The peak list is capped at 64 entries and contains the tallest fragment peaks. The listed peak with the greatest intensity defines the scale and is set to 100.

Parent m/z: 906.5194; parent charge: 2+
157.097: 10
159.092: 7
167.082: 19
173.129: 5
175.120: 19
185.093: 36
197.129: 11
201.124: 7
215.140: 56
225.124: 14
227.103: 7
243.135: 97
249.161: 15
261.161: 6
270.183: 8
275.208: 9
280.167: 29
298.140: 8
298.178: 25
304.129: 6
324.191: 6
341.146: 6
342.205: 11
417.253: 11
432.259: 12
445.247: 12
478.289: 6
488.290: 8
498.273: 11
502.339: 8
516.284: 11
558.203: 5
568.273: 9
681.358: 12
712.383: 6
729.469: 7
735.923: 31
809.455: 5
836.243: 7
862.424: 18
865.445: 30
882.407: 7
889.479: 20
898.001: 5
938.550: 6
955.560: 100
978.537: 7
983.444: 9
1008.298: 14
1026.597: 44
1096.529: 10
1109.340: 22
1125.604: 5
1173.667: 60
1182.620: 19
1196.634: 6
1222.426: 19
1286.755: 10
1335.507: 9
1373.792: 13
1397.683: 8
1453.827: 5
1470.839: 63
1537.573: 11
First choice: ELVPSIFAPENLNIKK [confident]
PTMs: none
Chemical formula: C84H138N20O24
Backbone bonds with an ion: 10 of 15
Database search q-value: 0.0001
Protein's organism: Bombyx mori
Neutral mass: 1811.024 Da
Residues whose order the peaks leave open: E1-L2, P9-E10, N11-L12, N13-I14
Peak annotations:
  157.097 int PS-CO
  167.082 int PS-H2O
  173.129 int SI-CO
  185.093 int PS
  197.129 int VP
  201.124 int SI
  215.140 a2
  225.124 b2-H2O
  227.103 int PE
  243.135 b2
  261.161 int IF
  275.208 y2
  280.167 int PSI-H2O
  298.140 int APE
  298.178 int PSI
  324.191 b3-H2O
  341.146 int PEN
  342.205 b3
  445.247 int PSIF
  478.289 y8²⁺
  502.339 y4
  516.284 int PSIFA
  568.273 int PENLN
  681.358 int PENLNI
  729.469 y6
  735.923 y13²⁺
  898.001 precursor-NH3²⁺
  938.550 y8-NH3
  955.560 y8
  1026.597 y9
  1173.667 y10
  1286.755 y11
  1373.792 y12
  1453.827 y13-NH3
  1470.839 y13

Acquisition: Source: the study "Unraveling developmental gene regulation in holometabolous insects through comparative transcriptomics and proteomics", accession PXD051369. Biological source: Bombyx mori. Conditions of this sample: material: whole animal; time: pupa, day 3 post-pupation; stage: pupa. Proteolysis was carried out with trypsin. Instrument: Orbitrap Exploris 480, HCD.